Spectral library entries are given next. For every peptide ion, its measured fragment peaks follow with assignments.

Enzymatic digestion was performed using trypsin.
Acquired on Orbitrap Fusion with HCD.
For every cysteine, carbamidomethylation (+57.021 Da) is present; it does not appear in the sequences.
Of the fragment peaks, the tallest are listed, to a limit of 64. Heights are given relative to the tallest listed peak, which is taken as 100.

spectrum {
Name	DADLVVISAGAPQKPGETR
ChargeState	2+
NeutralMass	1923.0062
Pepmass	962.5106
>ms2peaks
173.460 [52]
173.471 [11]
173.480 [4]
175.118 [9] <y(1)>
185.165 [4] <internal LV-CO>
187.071 [5] <b(2)>
201.122 [5] <internal IS>
213.159 [5] <internal LV>
226.118 [6] <internal PQ>
229.118 [4] <internal DL>
240.134 [4]
276.166 [17] <y(2)>
284.088 [4] <b(3)-H2O>
285.156 [4]
302.098 [49] <b(3)>
305.107 [5]
328.186 [6] <internal DLV>
354.213 [10] <internal PQK>
387.187 [12] <a(4)>
399.222 [6] <internal ADLV>
400.218 [5]
401.167 [4]
415.181 [60] <b(4)>
418.191 [8]
468.245 [4]
482.225 [4]
486.258 [7] <a(5)>
514.250 [67] <b(5)>
517.259 [11]
559.282 [40] <y(5)>
580.306 [5]
598.319 [4]
599.812 [7] <y(12)²⁺>
613.318 [38] <b(6)>
617.330 [6]
639.334 [4]
656.353 [11] <y(13)²⁺>
656.416 [4]
687.378 [8] <y(6)>
705.888 [8] <y(14)²⁺>
726.402 [8] <b(7)>
755.424 [4] <y(15)²⁺>
755.922 [5] <y(15)²⁺ M+1>
815.436 [4] <y(7)>
885.625 [4]
895.461 [4] <y(8)-NH3>
912.488 [57] <y(8)>
953.969 [4]
964.514 [37]
967.656 [4]
983.526 [10] <y(9)>
1030.723 [4]
1040.546 [64] <y(10)>
1043.548 [5]
1111.582 [31] <y(11)>
1181.587 [5] <y(12)-NH3>
1187.507 [4]
1198.614 [100] <y(12)>
1203.633 [5]
1311.699 [64] <y(13)>
1410.766 [47] <y(14)>
1457.644 [4]
1509.845 [7] <y(15)>
1571.660 [4]
}
Conf.: confident

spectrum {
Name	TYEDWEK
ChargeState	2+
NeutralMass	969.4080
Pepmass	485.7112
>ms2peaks
101.071 [9]
110.071 [10]
115.087 [8]
120.081 [19]
129.102 [32] <y(1)-H2O>
130.086 [13] <y(1)-NH3>
131.118 [17]
136.076 [58] <immonium Y>
143.081 [7]
143.118 [12]
145.097 [6]
147.113 [26] <y(1)>
157.133 [9]
159.076 [9]
159.092 [12] <immonium W>
159.113 [7]
169.133 [6]
173.128 [12]
175.119 [22]
177.102 [14]
183.113 [7]
185.128 [7]
185.165 [10]
187.107 [7]
187.144 [11]
193.097 [7]
197.128 [9]
199.180 [6]
200.139 [23]
201.123 [13]
215.139 [10]
221.128 [9]
225.123 [7]
228.134 [9]
237.123 [100] <a(2)>
242.150 [16]
244.165 [7]
258.145 [10] <y(2)-H2O>
265.118 [14] <b(2)>
272.172 [19]
276.155 [10] <y(2)>
278.192 [10]
404.225 [7]
462.234 [13] <y(3)>
482.236 [14]
517.309 [5]
577.261 [10] <y(4)>
595.319 [14]
601.339 [6]
616.340 [6]
618.356 [10]
646.339 [8]
688.294 [9] <y(5)-H2O>
691.372 [8]
706.303 [38] <y(5)>
710.317 [7]
717.378 [11]
724.362 [21]
729.378 [15]
730.382 [20]
745.383 [20]
762.408 [8]
804.442 [7]
869.365 [11] <y(6)>
}
Conf.: confident

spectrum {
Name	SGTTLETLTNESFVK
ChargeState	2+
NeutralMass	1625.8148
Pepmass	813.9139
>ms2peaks
136.075 [78]
147.112 [39] <y(1)>
157.133 [25]
169.133 [16]
173.092 [19]
173.466 [39]
175.119 [32]
183.112 [15]
185.092 [19]
185.128 [17]
185.164 [21]
187.144 [48]
197.128 [28]
201.123 [20]
213.086 [18]
213.159 [25]
215.138 [45]
216.097 [20]
226.118 [14]
228.097 [18] <b(3)-H2O>
228.133 [16]
230.081 [16]
231.097 [16]
242.149 [48]
243.133 [14]
244.129 [31]
246.181 [17] <y(2)>
258.108 [17]
261.156 [16]
277.118 [16]
298.176 [16]
311.135 [43]
329.145 [54] <b(4)-H2O>
393.249 [17] <y(3)>
397.208 [19]
414.235 [17]
424.219 [30]
442.193 [18]
442.229 [27] <b(5)-H2O>
459.266 [25]
480.281 [19] <y(4)>
602.329 [25]
609.322 [16] <y(5)>
718.367 [16]
723.366 [25] <y(6)>
824.413 [57] <y(7)>
904.465 [28] <b(9)>
932.457 [83]
937.493 [32] <y(8)>
1002.476 [23]
1003.552 [20]
1017.545 [18]
1036.506 [17]
1038.544 [82] <y(9)>
1065.560 [50]
1079.526 [32]
1124.505 [20]
1149.577 [20] <y(10)-H2O>
1150.574 [20] <y(10)-H2O M+1>
1167.586 [100] <y(10)>
1208.572 [16]
1267.641 [31]
1280.671 [33] <y(11)>
1383.668 [15]
}
Conf.: confident

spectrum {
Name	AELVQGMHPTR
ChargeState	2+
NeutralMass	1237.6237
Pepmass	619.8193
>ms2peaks
120.081 [15]
129.102 [74]
130.086 [28]
131.118 [36]
136.076 [53]
147.113 [74]
159.076 [13]
169.133 [13]
173.092 [28] <a(2)>
173.128 [20]
173.466 [21]
175.119 [32] <y(1)>
185.165 [100]
187.144 [14]
195.087 [11]
197.128 [13]
201.087 [60] <b(2)>
201.123 [19]
204.134 [25]
209.103 [14]
213.160 [32]
215.139 [17]
225.123 [34]
226.082 [10]
228.134 [12]
240.134 [11]
242.150 [95]
243.109 [12]
244.092 [10]
246.091 [16]
246.181 [14]
251.103 [78]
255.116 [20]
279.098 [16]
289.187 [10]
314.171 [69] <b(3)>
356.193 [26] <y(3)-NH3>
373.220 [51] <y(3)>
405.191 [10] <y(7)-NH3²⁺>
413.239 [13] <b(4)>
443.735 [15]
463.236 [14] <y(8)²⁺>
500.757 [13]
510.279 [25] <y(4)>
519.780 [17] <y(9)²⁺>
617.359 [10]
621.826 [17]
698.342 [63] <y(6)>
709.339 [14]
714.356 [22]
715.358 [25]
826.402 [75] <y(7)>
827.419 [21]
830.415 [11]
831.448 [10]
886.464 [92]
925.468 [34] <y(8)>
994.536 [18]
1000.507 [87]
1021.473 [16]
1022.475 [34]
1027.489 [13]
1038.547 [14] <y(9)>
1139.534 [14]
}
Conf.: confident